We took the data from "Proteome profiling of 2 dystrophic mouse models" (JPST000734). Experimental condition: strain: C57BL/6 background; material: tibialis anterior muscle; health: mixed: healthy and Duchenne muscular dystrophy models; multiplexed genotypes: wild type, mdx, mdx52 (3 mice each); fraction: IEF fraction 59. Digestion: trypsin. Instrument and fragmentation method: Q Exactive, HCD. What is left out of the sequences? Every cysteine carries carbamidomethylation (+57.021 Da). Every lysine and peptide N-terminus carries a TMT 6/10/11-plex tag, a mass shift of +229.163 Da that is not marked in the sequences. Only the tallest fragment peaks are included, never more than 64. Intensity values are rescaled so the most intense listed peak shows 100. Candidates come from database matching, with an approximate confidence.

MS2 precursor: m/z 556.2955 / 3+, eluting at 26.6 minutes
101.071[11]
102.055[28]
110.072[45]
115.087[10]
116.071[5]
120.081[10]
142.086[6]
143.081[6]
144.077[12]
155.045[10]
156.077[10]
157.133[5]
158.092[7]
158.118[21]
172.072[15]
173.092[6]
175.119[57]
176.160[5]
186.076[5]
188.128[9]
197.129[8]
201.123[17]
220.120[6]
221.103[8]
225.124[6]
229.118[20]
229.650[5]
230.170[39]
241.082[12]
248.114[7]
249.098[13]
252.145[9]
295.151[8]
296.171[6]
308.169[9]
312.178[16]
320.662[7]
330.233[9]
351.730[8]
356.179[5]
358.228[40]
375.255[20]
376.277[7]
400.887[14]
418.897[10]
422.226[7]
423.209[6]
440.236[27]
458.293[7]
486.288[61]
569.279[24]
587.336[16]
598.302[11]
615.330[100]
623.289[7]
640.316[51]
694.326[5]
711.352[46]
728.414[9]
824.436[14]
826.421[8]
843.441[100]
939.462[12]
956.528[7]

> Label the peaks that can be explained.
175.119 [y1 +R]; 312.178 [y2 +H]; 440.236 [y3 +Q]; 569.279 [y4 +E]; 640.316 [y5 +A]; 320.662 [y5++]; 711.352 [y6 +A]; 356.179 [y6++]; 824.436 [y7 +L]; 939.462 [y8 +D]; 358.228 [b1 +Q]; 486.288 [b2 +Q]; 615.330 [b3 +E]; 728.414 [b4 +L]; 843.441 [b5 +D]; 956.528 [b6 +L]; 158.092 [y1-NH3]; 295.151 [y2-NH3]; 422.226 [y3-H2O]; 423.209 [y3-NH3]; 623.289 [y5-NH3]; 694.326 [y6-NH3]; 598.302 [b3-NH3]; 826.421 [b5-NH3]; 330.233 [a1]; 458.293 [a2]; 587.336 [a3]; 115.087 [internal AA-CO]; 143.081 [internal AA]; 201.123 [internal LD-CO]; 229.118 [internal LD]; 101.071 [Imm-Q]; 102.055 [Imm-E]; 110.072 [Imm-H]; 230.170 [whole tag]

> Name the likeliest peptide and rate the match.
QQELDLAAEQHR (confidence 0.99)

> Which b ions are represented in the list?
b1, b2, b3, b4, b5 and b6.